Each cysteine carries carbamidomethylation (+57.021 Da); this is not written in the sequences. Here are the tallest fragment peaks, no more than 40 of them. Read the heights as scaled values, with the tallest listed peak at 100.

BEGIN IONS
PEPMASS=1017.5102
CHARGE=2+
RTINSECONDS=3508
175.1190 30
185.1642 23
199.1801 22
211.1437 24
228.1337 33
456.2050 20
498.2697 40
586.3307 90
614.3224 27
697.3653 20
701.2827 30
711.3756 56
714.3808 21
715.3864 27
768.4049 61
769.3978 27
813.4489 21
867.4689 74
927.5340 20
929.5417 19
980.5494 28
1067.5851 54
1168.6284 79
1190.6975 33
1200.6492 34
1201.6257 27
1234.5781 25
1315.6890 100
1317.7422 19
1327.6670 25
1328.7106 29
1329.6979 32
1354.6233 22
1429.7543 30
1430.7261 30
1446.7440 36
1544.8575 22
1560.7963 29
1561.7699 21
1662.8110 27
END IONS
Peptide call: EGSVTNMFTSIVGNVFGFK (prob. 0.99)
Molecular formula: C92H140N22O28S
Explained intensity: 44%
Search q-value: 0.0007
Measured neutral mass: 2033.006 Da
Peptide ends: one end was not made by the enzyme
Residues the ladder does not order: E1-T5, N14-V15, F16-K19
Ion assignments: 456.2050 = b5-H2O, 498.2697 = y4, 701.2827 = b7-H2O, 711.3756 = y6, 768.4049 = y7, 867.4689 = y8, 980.5494 = y9, 1067.5851 = y10, 1168.6284 = y11, 1315.6890 = y12, 1446.7440 = y13, 1560.7963 = y14

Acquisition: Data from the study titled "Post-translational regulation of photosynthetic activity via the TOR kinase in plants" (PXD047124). Sample: Nicotiana benthamiana. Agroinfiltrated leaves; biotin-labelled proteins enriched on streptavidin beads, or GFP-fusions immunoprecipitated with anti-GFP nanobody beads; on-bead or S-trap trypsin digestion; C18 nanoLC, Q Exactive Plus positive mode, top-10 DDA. The sample: material: leaf; treatment: vehicle (DMSO). Protein cleavage by trypsin. Method used for fragmentation: HCD.